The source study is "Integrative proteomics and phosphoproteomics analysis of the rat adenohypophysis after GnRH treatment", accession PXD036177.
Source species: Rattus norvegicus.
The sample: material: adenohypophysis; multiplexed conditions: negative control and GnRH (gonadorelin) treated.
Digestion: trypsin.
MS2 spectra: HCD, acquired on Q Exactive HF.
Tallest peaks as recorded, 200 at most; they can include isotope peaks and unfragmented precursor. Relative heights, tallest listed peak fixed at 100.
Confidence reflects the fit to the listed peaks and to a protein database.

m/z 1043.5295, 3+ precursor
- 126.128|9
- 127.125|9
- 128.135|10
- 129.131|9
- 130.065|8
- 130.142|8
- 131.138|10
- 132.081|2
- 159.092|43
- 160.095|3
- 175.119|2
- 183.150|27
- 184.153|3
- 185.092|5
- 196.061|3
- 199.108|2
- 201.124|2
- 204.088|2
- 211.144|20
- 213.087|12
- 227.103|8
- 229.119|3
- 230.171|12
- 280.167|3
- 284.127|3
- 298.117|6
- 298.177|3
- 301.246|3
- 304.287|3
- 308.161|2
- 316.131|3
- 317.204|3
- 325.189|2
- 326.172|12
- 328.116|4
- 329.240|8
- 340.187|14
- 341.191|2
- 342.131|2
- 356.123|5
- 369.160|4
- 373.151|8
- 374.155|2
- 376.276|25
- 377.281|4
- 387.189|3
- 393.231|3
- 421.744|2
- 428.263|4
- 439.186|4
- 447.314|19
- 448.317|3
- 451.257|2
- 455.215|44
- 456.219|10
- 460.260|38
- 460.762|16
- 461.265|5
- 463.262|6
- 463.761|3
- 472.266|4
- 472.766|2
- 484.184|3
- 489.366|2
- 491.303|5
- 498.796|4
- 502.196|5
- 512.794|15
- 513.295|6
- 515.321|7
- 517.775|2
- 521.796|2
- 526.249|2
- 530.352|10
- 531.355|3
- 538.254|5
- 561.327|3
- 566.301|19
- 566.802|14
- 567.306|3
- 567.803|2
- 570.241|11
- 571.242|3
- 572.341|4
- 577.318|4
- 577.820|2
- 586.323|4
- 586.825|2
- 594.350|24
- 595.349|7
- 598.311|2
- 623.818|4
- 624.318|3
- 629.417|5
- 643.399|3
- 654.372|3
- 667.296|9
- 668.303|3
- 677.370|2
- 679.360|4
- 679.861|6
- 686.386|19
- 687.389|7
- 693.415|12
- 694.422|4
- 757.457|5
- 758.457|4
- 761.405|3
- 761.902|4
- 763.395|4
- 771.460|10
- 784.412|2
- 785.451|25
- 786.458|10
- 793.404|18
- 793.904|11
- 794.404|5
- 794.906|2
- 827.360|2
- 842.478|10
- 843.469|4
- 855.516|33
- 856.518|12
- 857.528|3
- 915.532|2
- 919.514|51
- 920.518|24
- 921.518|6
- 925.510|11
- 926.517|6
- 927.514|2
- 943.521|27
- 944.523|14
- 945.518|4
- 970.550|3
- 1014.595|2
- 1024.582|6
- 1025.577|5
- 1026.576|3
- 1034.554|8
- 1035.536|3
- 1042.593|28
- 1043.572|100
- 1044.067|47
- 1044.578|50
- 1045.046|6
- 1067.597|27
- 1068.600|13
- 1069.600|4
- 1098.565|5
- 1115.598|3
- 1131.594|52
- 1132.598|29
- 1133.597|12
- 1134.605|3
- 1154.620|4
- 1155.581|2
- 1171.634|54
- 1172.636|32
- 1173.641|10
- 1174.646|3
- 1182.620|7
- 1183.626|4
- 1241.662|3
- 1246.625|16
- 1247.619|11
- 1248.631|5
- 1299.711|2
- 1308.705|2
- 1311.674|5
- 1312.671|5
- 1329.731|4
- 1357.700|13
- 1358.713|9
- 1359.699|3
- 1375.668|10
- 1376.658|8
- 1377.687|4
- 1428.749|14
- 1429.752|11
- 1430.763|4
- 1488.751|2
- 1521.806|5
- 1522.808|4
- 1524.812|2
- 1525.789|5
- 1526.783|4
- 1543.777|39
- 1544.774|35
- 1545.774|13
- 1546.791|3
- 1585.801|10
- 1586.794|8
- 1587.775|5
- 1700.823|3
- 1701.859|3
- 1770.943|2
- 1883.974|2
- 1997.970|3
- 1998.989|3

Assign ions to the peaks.
y1 = 376.276, y2 = 447.314, y3 = 594.350, y4 = 693.415, y6 = 919.514, y6^2+ = 460.260, y7^2+ = 517.775, y8 = 1131.594, y8^2+ = 566.301, y9 = 1246.625, y9^2+ = 623.818, y10 = 1375.668, y11 = 1488.751, y12 = 1585.801, y12^2+ = 793.404, y13 = 1700.823, b1 = 329.240, b2 = 515.321, b3 = 572.341, b4 = 686.386, b5 = 785.451, b6 = 842.478, b7 = 943.521, b9 = 1171.634, b11 = 1428.749, b12 = 1543.777, b16 = 1997.970, y3-64 = 530.352, y3-17 = 577.318, y4-64 = 629.417, y6-64 = 855.516, y6-64^2+ = 428.263, y6-18^2+ = 451.257, y8-64 = 1067.597, y9-64 = 1182.620, y10-64 = 1311.674, y12-64 = 1521.806, y12-64^2+ = 761.405, b7-18 = 925.510, b8-18 = 1024.582, a1 = 301.246, a5 = 757.457, a7 = 915.532, int. PI-28 = 183.150, int. DP-28 = 185.092, int. PE-28 = 199.108, int. TV = 201.124, int. PI = 211.144, int. DP = 213.087, int. PE = 227.103, int. VE = 229.119, int. ADP = 284.127, int. EW-18 = 298.117, int. EW = 316.131, int. DPI = 326.172, int. DPD = 328.116, int. PIE = 340.187, int. EDP = 342.131, int. WAD = 373.151, int. GTVE = 387.189, int. PDPE = 439.186, int. DPIE = 455.215, int. EWAD = 502.196, int. PDPEV = 538.254, int. PIEDPD = 667.296, imm. W = 159.092, whole tag = 230.171, reporter ion = 126.128, reporter ion = 127.125, reporter ion = 128.135, reporter ion = 129.131, reporter ion = 130.142, reporter ion = 131.138, imm. W 13C = 160.095, int. PI-28 13C = 184.153, int. PIE 13C = 341.191, int. WAD 13C = 374.155, y1 13C = 377.281, y2 13C = 448.317, int. DPIE 13C = 456.219, y6^2+ 13C = 460.762, y6^2+ 13C2 = 461.265, y3-64 13C = 531.355, y8^2+ 13C = 566.802, y8^2+ 13C2 = 567.306, y8^2+ 13C3 = 567.803, y3 13C = 595.349, y9^2+ 13C = 624.318, int. PIEDPD 13C = 668.303, b4 13C = 687.389, y4 13C = 694.422, a5 13C = 758.457, y12-64^2+ 13C = 761.902, b5 13C = 786.458, y12^2+ 13C = 793.904, y12^2+ 13C2 = 794.404, y12^2+ 13C3 = 794.906, y6-64 13C = 856.518, y6-64 13C2 = 857.528, y6 13C = 920.518, y6 13C2 = 921.518, b7-18 13C = 926.517, b7-18 13C2 = 927.514, b7 13C = 944.523, b8-18 13C = 1025.577, b8-18 13C2 = 1026.576, y8-64 13C = 1068.600, y8-64 13C2 = 1069.600, y8 13C = 1132.598, y8 13C2 = 1133.597, y8 13C3 = 1134.605, b9 13C = 1172.636, b9 13C2 = 1173.641, b9 13C3 = 1174.646, y9-64 13C = 1183.626, y9 13C = 1247.619, y9 13C2 = 1248.631, y10-64 13C = 1312.671, b11 13C = 1429.752, b11 13C2 = 1430.763, y12-64 13C = 1522.808, b12 13C = 1544.774, b12 13C2 = 1545.774, y12 13C = 1586.794, b16 13C = 1998.989

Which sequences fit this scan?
{"(+229.16)-VWGNVGTVEWADPIEDPDPEVM(+15.99)AK(+229.16)": 0.99}

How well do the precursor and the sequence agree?
Computed m/z 1043.5265, giving +2.8 ppm error.

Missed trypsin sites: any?
Count: 0.